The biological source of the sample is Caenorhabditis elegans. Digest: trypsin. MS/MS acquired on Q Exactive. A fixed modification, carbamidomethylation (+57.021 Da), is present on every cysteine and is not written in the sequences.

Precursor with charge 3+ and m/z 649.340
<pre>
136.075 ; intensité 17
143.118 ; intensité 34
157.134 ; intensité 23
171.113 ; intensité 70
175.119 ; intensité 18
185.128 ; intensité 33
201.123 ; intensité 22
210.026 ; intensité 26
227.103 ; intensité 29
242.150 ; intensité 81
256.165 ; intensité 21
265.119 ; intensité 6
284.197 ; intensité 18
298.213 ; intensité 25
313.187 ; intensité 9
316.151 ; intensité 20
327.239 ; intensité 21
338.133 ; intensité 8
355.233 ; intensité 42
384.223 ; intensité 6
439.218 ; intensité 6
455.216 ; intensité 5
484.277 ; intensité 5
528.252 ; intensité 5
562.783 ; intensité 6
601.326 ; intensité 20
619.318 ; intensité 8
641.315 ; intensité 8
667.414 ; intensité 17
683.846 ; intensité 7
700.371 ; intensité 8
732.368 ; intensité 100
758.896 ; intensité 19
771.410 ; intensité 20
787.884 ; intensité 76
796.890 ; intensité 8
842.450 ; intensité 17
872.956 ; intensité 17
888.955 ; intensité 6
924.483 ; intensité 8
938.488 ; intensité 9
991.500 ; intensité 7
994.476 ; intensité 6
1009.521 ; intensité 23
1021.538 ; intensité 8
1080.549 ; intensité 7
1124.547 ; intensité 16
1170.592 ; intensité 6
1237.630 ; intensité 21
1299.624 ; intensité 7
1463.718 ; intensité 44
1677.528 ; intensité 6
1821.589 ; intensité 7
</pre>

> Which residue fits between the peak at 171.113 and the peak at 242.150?
Gap 71.037: alanine (A), residue mass 71.037.

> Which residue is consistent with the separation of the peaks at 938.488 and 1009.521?
Taking the difference yields 71.033, in agreement with alanine (A), residue mass 71.037.

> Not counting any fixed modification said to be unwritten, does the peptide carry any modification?
No reportable modification.

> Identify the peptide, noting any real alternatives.
1) VAALQPELDAEIEKYEK (prob. 99%)

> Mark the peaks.
439.218: y3 | 938.488: y7 | 1009.521: y8 | 1124.547: y9 | 1237.630: y10 | 619.318: y10 2+ | 683.846: y11 2+ | 1463.718: y12 | 732.368: y12 2+ | 171.113: b2 | 242.150: b3 | 355.233: b4 | 787.884: y13-NH3 2+ | 991.500: b10-NH3 | 143.118: a2 | 327.239: a4 | 157.134: int. AL-CO | 185.128: int. AL | 227.103: int. PE | 256.165: int. AAL | 313.187: int. ALQ | 384.223: int. AALQ | 455.216: int. PELD | 136.075: imm(Y)

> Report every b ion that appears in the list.
b2, b3 and b4.

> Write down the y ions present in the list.
y3, y7, y8, y9, y10, y11 and y12.

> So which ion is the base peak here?
The ion y12 2+ gives the peak at m/z 732.368; it corresponds to the last 12 residues (PELDAEIEKYEK), charge 2+.

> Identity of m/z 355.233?
Identity of m/z 355.233: b4 - the first 4 residues (VAAL), charge 1+.